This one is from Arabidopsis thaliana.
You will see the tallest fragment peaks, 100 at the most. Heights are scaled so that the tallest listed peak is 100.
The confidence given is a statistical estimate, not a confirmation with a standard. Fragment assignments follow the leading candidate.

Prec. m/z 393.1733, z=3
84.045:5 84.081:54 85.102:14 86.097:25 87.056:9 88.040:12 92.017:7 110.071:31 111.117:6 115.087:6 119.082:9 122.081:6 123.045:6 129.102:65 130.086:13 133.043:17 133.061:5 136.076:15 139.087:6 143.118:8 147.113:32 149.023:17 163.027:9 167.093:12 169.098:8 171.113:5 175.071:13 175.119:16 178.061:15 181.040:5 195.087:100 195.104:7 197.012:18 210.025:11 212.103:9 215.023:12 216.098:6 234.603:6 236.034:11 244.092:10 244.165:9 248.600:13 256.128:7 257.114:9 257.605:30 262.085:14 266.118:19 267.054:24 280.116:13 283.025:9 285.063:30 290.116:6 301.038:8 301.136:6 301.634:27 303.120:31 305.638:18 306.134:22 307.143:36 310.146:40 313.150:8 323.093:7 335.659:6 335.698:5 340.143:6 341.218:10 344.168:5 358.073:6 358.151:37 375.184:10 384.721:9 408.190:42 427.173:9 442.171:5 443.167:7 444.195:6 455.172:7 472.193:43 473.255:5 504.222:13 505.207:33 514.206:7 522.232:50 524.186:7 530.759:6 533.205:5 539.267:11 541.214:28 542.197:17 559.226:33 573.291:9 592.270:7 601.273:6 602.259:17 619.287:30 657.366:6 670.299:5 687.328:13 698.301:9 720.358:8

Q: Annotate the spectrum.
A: 147.113 = y1; 307.143 = y2; 408.190 = y3; 522.232 = y4; 619.287 = y5; 310.146 = y5(2+); 195.087 = b2; 358.151 = b3; 472.193 = b4; 559.226 = b5; 280.116 = b5(2+); 129.102 = y1-H2O; 130.086 = y1-NH3; 290.116 = y2-NH3; 504.222 = y4-H2O; 505.207 = y4-NH3; 601.273 = y5-H2O; 602.259 = y5-NH3; 301.634 = y5-NH3(2+); 340.143 = b3-H2O; 541.214 = b5-H2O; 542.197 = b5-NH3; 167.093 = a2; 444.195 = a4; 212.103 = int PN; 216.098 = int NT; 262.085 = int TC[Carbamidomethyl]; 313.150 = int PNT; 84.081 = K-NH3 immonium; 87.056 = N immonium; 110.071 = H immonium; 133.043 = C(cam) immonium; 136.076 = Y immonium

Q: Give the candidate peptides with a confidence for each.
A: GHYNSPNTC[Carbamidomethyl]K (confidence 99%)

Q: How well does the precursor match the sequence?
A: The m/z should be 393.1733 in theory, so the error is -0.1 ppm.